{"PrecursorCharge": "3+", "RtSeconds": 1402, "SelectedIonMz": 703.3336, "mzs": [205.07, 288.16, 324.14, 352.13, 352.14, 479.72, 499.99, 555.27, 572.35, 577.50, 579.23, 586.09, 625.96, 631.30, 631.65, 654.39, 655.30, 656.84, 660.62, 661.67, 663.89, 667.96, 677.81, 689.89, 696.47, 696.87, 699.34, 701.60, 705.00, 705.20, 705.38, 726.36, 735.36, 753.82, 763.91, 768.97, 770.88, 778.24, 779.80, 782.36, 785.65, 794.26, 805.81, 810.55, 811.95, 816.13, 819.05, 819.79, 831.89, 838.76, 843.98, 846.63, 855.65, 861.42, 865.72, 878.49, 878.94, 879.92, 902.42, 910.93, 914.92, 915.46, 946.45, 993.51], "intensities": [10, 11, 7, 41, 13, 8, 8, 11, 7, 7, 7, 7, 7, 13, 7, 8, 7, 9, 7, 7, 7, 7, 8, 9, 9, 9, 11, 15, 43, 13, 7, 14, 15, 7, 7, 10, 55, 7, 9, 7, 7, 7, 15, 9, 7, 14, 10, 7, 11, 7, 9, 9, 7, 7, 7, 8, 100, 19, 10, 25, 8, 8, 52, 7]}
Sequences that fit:
- M[Oxidation]GFPEAASSFRTHQVSAAPT (probable)
Mods: oxidation on M1
Molecular formula: C91H138N26O30S
Theoretical neutral mass: 2106.9793 Da
Mass error: -0.2 ppm
Matched intensity: 32%
Bond coverage: 6 of 19
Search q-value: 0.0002
Protein's organism: Mus musculus
Residues whose order the peaks leave open: M1-G2, P4-Q14, S16-A17, P19-T20
Fragment ions:
m/z 878.94: y17++
m/z 946.45: b18++
m/z 352.13: b3+
m/z 910.93: b17++
m/z 831.89: b15++
m/z 288.16: y3+
m/z 205.07: b2+
m/z 902.42: b17-NH3++
m/z 324.14: a3+
m/z 782.36: b14++

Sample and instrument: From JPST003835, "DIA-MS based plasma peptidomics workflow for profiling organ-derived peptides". The sample derives from Mus musculus. The peptides were measured without protease digestion. For these measurements the instrument was timsTOF HT.